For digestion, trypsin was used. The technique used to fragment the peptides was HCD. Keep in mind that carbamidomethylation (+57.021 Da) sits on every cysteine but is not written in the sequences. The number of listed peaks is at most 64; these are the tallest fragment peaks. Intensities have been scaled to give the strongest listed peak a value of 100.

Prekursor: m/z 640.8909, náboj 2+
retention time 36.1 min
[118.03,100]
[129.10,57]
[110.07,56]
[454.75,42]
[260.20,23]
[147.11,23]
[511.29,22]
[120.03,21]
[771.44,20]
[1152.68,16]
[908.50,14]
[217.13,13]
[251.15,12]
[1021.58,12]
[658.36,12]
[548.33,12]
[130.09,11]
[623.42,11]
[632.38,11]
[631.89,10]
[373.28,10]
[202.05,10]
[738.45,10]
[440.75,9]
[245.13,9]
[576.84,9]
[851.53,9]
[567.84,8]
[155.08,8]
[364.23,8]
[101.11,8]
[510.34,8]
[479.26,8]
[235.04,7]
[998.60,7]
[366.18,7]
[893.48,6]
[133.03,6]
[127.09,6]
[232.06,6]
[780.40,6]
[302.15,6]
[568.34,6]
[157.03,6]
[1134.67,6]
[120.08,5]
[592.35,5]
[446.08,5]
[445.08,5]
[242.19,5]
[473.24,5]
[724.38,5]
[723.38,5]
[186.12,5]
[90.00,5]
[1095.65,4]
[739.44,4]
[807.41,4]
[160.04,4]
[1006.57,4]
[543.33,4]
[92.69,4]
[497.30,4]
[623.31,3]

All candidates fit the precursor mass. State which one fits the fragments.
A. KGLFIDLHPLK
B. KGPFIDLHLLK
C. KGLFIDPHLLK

Select B (KGPFIDLHLLK). Matched fragment ions of the b and y series: 11 for A, 22 for B and 16 for C.

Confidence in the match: firm
Labelled peaks:
* 101.11 = a1
* 110.07 = Imm-H
* 120.08 = Imm-F
* 127.09 = internal GP-CO
* 129.10 = y1-H2O
* 130.09 = y1-NH3
* 147.11 = y1
* 155.08 = internal GP
* 186.12 = b2
* 217.13 = internal PF-CO
* 242.19 = y2-H2O
* 245.13 = internal PF
* 251.15 = internal LH
* 260.20 = y2
* 302.15 = internal GPF
* 364.23 = internal LHL
* 366.18 = internal DLH
* 373.28 = y3
* 454.75 = b8++
* 473.24 = internal PFID
* 479.26 = internal IDLH
* 510.34 = y4
* 511.29 = b9++
* 543.33 = b5
* 548.33 = y9++
* 567.84 = b10++
* 576.84 = y10++
* 623.42 = y5
* 631.89 = precursor-H2O++
* 632.38 = precursor-NH3++
* 658.36 = b6
* 723.38 = internal PFIDLH
* 738.45 = y6
* 771.44 = b7
* 851.53 = y7
* 908.50 = b8
* 998.60 = y8
* 1021.58 = b9
* 1095.65 = y9
* 1134.67 = b10
* 1152.68 = y10